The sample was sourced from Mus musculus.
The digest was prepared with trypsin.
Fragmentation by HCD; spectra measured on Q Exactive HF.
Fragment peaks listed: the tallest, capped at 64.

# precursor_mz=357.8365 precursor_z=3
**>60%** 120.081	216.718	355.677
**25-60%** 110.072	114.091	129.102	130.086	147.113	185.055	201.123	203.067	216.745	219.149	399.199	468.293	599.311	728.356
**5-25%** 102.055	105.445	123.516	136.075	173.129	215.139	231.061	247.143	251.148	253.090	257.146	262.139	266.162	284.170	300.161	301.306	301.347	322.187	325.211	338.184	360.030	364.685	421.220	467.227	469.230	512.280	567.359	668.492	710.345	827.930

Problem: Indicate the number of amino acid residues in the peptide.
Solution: It contains 9 residues.

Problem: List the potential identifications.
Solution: DDIESLHDK, probability 99%

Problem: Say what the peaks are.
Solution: 102.055 is immonium E | 110.072 is immonium H | 129.102 is y1-H2O | 130.086 is y1-NH3 | 147.113 is y1 | 203.067 is a2 | 231.061 is b2 | 262.139 is y2 | 300.161 is y5++ | 338.184 is internal-SLH | 355.677 is y6-H2O++ | 364.685 is y6++ | 399.199 is y3 | 421.220 is y7++ | 467.227 is internal-ESLH | 512.280 is y4 | 599.311 is y5 | 710.345 is y6-H2O | 728.356 is y6

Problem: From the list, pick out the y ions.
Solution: y1, y2, y3, y4, y5, y6 and y7.

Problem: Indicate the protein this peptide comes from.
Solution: Cytoplasmic dynein 1 heavy chain 1 (Dync1h1, Q9JHU4), residues 612 to 620.

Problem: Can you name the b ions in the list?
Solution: b2.

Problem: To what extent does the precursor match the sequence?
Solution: With a calculated m/z of 357.8366, the error comes to -0.3 ppm.